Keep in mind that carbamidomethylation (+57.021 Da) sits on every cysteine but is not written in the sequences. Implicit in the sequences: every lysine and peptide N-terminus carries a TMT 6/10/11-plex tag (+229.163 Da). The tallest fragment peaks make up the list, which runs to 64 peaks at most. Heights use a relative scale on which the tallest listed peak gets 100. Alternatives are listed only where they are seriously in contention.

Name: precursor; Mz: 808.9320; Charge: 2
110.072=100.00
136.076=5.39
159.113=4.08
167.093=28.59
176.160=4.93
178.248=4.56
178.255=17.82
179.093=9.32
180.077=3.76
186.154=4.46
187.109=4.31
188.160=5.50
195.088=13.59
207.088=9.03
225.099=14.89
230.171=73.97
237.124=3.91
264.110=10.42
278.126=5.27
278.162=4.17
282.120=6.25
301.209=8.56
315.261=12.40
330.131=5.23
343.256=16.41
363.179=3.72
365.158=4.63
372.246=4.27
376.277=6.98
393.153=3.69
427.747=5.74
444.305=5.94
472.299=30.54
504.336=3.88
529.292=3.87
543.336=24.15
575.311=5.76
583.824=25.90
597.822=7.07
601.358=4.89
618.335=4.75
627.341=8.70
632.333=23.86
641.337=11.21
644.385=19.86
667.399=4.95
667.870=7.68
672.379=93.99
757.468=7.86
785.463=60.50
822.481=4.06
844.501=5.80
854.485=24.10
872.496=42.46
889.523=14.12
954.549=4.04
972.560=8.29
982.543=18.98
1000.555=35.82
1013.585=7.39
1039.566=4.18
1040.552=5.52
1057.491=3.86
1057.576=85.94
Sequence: IEAELSQGHSVAF
Probability correct: 99%
Intensity explained: 80%
Bond coverage: 11 of 12
Protein match: Precorrin-2 C20-methyltransferase (Dhaf_1297, B8G235)
Protein's organism: Desulfitobacterium hafniense
Peak annotations: y2 at 237.124, b1 at 343.256, b2 at 472.299, b3 at 543.336, b4 at 672.379, b5 at 785.463, b6 at 872.496, b7 at 1000.555, b8 at 1057.576, b9(2+) at 597.822, b10(2+) at 641.337, y10-NH3 at 1057.491, b6-H2O at 854.485, b7-H2O at 982.543, b8-H2O at 1039.566, b8-NH3 at 1040.552, b10-H2O(2+) at 632.333, a1 at 315.261, a2 at 444.305, a4 at 644.385, a5 at 757.468, a6 at 844.501, a7 at 972.560, SV-CO internal at 159.113, GH-CO internal at 167.093, SV internal at 187.109, GH internal at 195.088, HS-H2O internal at 207.088, HS internal at 225.099, GHS-H2O internal at 264.110, GHS internal at 282.120, EAE internal at 330.131, Imm-H at 110.072, whole tag at 230.171

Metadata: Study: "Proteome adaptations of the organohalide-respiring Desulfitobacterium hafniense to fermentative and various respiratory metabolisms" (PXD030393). Sample organism: Desulfitobacterium hafniense DCB-2. Sample conditions: strain: DCB-2; material: cells; extract: OFF-Gel peptide fraction; fraction: 02. The digest was prepared with trypsin. Fragmentation by HCD; spectra measured on Orbitrap Fusion Lumos.